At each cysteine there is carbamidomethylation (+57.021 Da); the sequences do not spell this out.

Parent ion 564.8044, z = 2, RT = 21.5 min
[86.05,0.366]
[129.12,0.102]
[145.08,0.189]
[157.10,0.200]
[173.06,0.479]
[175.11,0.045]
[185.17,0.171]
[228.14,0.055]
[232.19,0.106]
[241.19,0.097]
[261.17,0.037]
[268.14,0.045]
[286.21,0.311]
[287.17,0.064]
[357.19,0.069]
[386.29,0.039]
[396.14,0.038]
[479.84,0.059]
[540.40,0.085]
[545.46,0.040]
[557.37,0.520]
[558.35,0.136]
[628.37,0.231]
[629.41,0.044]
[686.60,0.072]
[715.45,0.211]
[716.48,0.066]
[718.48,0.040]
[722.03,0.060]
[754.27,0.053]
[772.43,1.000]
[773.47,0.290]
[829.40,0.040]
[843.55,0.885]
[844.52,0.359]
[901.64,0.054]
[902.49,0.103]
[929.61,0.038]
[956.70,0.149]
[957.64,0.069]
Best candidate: TALAGSAPVEGR
Confidence: 99%
Modified residues: none | Monoisotopic mass: 1127.5935 Da | Precursor mass error: +0.7 ppm | Cleavages seen: 8 of 11 | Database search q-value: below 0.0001 | Source protein: EF hand domain-containing protein (TGME49_227800, S8GFP6) | Species: Toxoplasma gondii | Order not fixed by the main ion series: T1-A2, P8-E10
Peak annotations: 175.11 -> y1 +R, 232.19 -> y2 +G, 557.37 -> y5 +PVE, 628.37 -> y6 +A, 715.45 -> y7 +S, 772.43 -> y8 +G, 843.55 -> y9 +A, 956.70 -> y10 +L, 173.06 -> b2 +TA, 286.21 -> b3 +L, 357.19 -> b4 +A, 157.10 -> y1-H2O, 540.40 -> y5-NH3, 268.14 -> b3-H2O, 396.14 -> b5-H2O, 145.08 -> a2, 386.29 -> a5, 86.05 -> imm. L/I, 558.35 -> y5 13C, 629.41 -> y6 13C, 716.48 -> y7 13C, 773.47 -> y8 13C, 844.52 -> y9 13C, 957.64 -> y10 13C

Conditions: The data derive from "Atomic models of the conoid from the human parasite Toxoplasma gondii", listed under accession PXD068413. Sample source (organism): Toxoplasma gondii. Isolated conoid preparation run on 12% Bis-Tris SDS-PAGE, lanes cut into three sections and pooled, in-gel trypsin digestion; 2 h gradient on C18 CSH nanocolumn, Orbitrap Eclipse OT-IT-HCD. The proteins were cleaved with trypsin. The data come from Orbitrap Eclipse. Fragment masses are of low resolution, good to about 0.5 m/z.